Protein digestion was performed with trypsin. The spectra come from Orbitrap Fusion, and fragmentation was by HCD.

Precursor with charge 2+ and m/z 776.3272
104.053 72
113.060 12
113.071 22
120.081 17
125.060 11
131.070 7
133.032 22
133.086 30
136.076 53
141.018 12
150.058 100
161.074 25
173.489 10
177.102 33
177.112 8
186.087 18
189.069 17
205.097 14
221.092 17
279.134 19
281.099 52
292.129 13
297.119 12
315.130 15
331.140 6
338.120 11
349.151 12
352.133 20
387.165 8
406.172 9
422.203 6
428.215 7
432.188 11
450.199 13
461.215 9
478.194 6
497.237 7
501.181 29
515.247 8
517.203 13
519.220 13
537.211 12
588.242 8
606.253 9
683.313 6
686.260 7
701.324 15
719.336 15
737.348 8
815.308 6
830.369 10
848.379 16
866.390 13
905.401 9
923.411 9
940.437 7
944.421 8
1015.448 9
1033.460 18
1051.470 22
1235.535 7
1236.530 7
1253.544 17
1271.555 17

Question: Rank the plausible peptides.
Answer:
1) GFSGTSSLEGQYGMM, 0.99

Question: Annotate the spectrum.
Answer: 104.053 imm. M, 120.081 imm. F, 136.076 imm. Y, 150.058 y1, 161.074 internal-GM-CO, 177.102 a2, 186.087 internal-GQ, 189.069 internal-GM, 205.097 b2, 221.092 internal-YG, 281.099 y2, 292.129 b3, 297.119 internal-EGQ-H2O, 315.130 internal-EGQ, 331.140 b4-H2O, 338.120 y3, 349.151 b4, 352.133 internal-YGM, 406.172 internal-GQYG, 422.203 a5, 428.215 internal-LEGQ, 432.188 b5-H2O, 450.199 b5, 478.194 internal-EGQY, 501.181 y4, 519.220 b6-H2O, 606.253 b7-H2O, 686.260 y6, 719.336 b8-H2O, 737.348 b8, 815.308 y7, 848.379 b9-H2O, 866.390 b9, 905.401 b10-H2O, 923.411 b10, 1033.460 b11-H2O, 1051.470 b11, 1253.544 b13-H2O, 1271.555 b13

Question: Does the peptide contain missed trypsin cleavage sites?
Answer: No missed cleavages.

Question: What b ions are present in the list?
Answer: b2, b3, b4, b5, b8, b9, b10, b11 and b13.

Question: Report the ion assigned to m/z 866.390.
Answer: The peak at m/z 866.390 belongs to b9, i.e. the first 9 residues (GFSGTSSLE), charge 1+.

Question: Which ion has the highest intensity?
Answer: Ion: y1. m/z: 150.058. Corresponds to the last residue (M), charge 1+.